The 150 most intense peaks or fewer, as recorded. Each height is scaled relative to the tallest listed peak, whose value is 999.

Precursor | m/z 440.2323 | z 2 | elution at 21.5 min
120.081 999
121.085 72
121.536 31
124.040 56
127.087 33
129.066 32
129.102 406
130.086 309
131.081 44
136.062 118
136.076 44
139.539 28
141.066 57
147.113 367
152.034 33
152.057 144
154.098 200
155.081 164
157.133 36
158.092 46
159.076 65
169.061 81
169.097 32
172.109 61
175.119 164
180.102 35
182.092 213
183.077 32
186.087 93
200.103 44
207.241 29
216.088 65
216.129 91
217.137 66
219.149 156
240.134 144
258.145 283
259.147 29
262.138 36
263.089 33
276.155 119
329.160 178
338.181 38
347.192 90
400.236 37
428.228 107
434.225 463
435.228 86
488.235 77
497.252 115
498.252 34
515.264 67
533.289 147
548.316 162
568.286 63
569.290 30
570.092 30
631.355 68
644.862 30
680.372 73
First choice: QAFVSAEK
Confidence: very high
PTMs: none; Formula: C39H62N10O13; Monoisotopic mass: 878.4498 Da; Error: +0.3 ppm; Explained intensity: 61%; Backbone bonds with an ion: 6 of 7; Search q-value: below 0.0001; Protein match: Tol-Pal system protein TolQ (tolQ, B4ESS1); Position in protein: 220-227; Measured neutral mass: 878.450 Da; Stretches of unproven order: Q1-A2
Interpreted peaks:
120.08: imm. F
434.23: y4
129.10: y1-H2O
147.11: y1
130.09: y1-NH3
258.15: y2-H2O
182.09: b2-H2O
329.16: b3-H2O
533.29: y5
276.16: y2
428.23: b4-H2O
347.19: y3
435.23: y4 13C
121.09: imm. F 13C
515.26: b5-H2O
159.08: int. SA
172.11: a2
141.07: int. SA-H2O
131.08: int. SA-CO
200.10: b2
183.08: b2-NH3
259.15: y2-H2O 13C

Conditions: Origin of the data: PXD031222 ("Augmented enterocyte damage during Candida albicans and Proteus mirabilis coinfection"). The study covers Candida albicans and Proteus mirabilis HI4320. Sample conditions: strain: HI4320; medium: KBM cell culture medium; treatment: none (unconditioned medium); time: 5 h. For digestion, trypsin was used. Instrument for these spectra: Q Exactive HF.